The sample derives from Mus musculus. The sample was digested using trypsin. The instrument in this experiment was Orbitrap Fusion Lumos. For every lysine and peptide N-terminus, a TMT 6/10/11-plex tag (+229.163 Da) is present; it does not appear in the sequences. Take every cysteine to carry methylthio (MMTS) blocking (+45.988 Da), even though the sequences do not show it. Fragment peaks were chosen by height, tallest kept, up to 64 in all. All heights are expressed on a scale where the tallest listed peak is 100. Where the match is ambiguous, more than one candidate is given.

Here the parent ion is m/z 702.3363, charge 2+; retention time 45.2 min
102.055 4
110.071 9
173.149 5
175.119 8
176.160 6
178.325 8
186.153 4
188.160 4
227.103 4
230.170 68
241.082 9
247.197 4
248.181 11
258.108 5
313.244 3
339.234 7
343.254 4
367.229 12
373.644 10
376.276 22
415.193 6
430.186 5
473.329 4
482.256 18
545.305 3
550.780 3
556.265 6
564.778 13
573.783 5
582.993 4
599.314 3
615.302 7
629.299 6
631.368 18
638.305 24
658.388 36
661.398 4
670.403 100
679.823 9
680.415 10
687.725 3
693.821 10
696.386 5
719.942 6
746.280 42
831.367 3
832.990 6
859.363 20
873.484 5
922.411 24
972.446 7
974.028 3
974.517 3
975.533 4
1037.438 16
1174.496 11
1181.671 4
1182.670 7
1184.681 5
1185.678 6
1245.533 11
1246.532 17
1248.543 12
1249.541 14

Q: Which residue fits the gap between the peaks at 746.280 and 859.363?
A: Gap: 113.083 | Match: leucine or isoleucine (L/I) | Residue mass: 113.084

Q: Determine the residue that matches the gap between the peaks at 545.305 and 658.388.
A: The gap comes to 113.083. The residue that fits is leucine or isoleucine (L/I), residue mass 113.084.

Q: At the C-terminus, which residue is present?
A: Q (glutamine).

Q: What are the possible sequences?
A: HDCDLLREQ (confidence 0.99)

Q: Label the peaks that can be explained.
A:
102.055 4 immonium E
110.071 9 immonium H
173.149 5 ?
175.119 8 ?
176.160 6 ?
178.325 8 ?
186.153 4 ?
188.160 4 ?
227.103 4 ?
230.170 68 whole tag
241.082 9 ?
247.197 4 ?
248.181 11 ?
258.108 5 y2-H2O
313.244 3 ?
339.234 7 a1
343.254 4 ?
367.229 12 b1
373.644 10 b4^2
376.276 22 ?
415.193 6 y3-NH3
430.186 5 b5^2
473.329 4 ?
482.256 18 b2
545.305 3 y4
550.780 3 ?
556.265 6 b7-NH3^2
564.778 13 b7^2
573.783 5 ?
582.993 4 ?
599.314 3 ?
615.302 7 ?
629.299 6 b8^2
631.368 18 ?
638.305 24 ?
658.388 36 y5
661.398 4 ?
670.403 100 ?
679.823 9 ?
680.415 10 ?
687.725 3 ?
693.821 10 p-NH3^2
696.386 5 ?
719.942 6 ?
746.280 42 b4
831.367 3 a5
832.990 6 ?
859.363 20 b5
873.484 5 ?
922.411 24 y7
972.446 7 b6
974.028 3 ?
974.517 3 ?
975.533 4 ?
1037.438 16 y8
1174.496 11 ?
1181.671 4 ?
1182.670 7 ?
1184.681 5 ?
1185.678 6 ?
1245.533 11 ?
1246.532 17 ?
1248.543 12 ?
1249.541 14 ?

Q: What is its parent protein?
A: Myosin-2 (Myh2, G3UW82), residues 1345 to 1353; the same sequence is also encoded elsewhere (other genes: 8).

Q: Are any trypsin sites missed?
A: Missed cleavages: 1; C-terminal to R7.